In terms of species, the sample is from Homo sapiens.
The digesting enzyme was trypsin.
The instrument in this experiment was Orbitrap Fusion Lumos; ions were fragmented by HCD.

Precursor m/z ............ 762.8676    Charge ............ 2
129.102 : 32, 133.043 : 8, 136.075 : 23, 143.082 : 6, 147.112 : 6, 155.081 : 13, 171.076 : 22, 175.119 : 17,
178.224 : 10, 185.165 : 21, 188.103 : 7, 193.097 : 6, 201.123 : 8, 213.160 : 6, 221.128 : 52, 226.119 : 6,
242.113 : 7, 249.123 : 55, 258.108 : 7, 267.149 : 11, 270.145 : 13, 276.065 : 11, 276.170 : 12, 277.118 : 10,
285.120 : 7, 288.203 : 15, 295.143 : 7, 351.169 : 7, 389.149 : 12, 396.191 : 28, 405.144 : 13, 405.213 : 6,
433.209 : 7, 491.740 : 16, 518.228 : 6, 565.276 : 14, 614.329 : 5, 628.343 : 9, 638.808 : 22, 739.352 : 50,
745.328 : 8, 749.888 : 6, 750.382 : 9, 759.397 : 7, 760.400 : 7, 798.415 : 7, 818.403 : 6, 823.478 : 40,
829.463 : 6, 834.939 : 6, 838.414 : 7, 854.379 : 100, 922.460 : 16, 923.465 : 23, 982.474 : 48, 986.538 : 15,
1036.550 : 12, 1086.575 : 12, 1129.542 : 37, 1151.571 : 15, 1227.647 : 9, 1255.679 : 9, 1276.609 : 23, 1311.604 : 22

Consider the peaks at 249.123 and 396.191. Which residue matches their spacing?
Subtraction gives 147.068, which matches the residue mass of phenylalanine (F) (147.068).

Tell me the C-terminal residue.
Arginine [R].

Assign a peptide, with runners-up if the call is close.
TFFFKDSQYWR
Reliability: 99%

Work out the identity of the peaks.
y6: 854.379
b2: 249.123
a2: 221.128
y5: 739.352
y7: 982.474
y8: 1129.542
b3: 396.191
immonium Y: 136.075
y9: 1276.609
y9^2+: 638.808
y1: 175.119
y7^2+: 491.740
y8^2+: 565.276
int FK: 276.170
int FF-CO: 267.149
int FF: 295.143

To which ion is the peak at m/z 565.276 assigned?
The ion at m/z 565.276 is y8^2+, corresponding to the last 8 residues (FKDSQYWR), charge 2+.